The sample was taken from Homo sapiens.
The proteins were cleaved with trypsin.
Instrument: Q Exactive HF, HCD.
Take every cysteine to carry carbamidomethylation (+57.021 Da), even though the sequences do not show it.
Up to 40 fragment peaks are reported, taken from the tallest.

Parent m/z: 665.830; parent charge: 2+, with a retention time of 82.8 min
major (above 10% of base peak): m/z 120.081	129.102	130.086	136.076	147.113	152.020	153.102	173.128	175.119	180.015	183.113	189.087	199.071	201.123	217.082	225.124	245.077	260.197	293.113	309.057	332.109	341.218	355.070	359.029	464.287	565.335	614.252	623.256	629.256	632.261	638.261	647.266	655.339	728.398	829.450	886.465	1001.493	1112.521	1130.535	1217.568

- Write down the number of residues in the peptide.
  It has 12 residues.

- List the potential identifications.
  LSEDGTYTGFIK
Estimated confidence: near certain

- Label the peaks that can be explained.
  147.113: y1, 260.197: y2, 464.287: y4, 565.335: y5, 728.398: y6, 829.450: y7, 886.465: y8, 1001.493: y9, 1130.535: y10, 1217.568: y11, 201.123: b2, 129.102: y1-H2O, 130.086: y1-NH3, 1112.521: y10-H2O, 183.113: b2-H2O, 173.128: a2, 189.087: int SE-CO, 199.071: int SE-H2O, 217.082: int SE, 245.077: int ED, 332.109: int SED, 120.081: imm. F, 136.076: imm. Y

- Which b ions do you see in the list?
  b2.

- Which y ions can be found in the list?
  y1, y2, y4, y5, y6, y7, y8, y9, y10 and y11.

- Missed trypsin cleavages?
  Missed cleavages: none.

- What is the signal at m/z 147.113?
  It is y1 at m/z 147.113: the last residue (K), charge 1+.